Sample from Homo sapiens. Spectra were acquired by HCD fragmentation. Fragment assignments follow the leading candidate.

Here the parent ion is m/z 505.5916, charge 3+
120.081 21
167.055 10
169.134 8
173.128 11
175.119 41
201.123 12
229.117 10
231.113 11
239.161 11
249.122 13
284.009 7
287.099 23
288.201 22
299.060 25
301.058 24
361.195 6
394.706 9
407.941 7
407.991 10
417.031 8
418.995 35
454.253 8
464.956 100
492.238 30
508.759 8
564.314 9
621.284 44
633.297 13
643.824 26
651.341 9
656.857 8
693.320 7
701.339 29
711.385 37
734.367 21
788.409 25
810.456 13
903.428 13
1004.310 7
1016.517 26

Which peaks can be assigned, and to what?
  175.119 y1
  288.201 y2
  651.341 y5
  788.409 y6
  394.706 y6 2+
  903.428 y7
  1016.517 y8
  508.759 y8 2+
  643.824 y11 2+
  701.339 y12 2+
  229.117 b2
  201.123 a2
  287.099 internal-DGN
  120.081 imm(F)

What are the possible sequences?
1. LDGNVLDHFSELR, 98%

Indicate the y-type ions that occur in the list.
y1, y2, y5, y6, y7, y8, y11 and y12.

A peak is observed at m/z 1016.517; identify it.
The peak at m/z 1016.517 is assigned to y8, which represents the last 8 residues (LDHFSELR), charge 1+.

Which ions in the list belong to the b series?
b2.

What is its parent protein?
Clustered mitochondria protein homolog (CLUH, O75153), residues 93 to 105.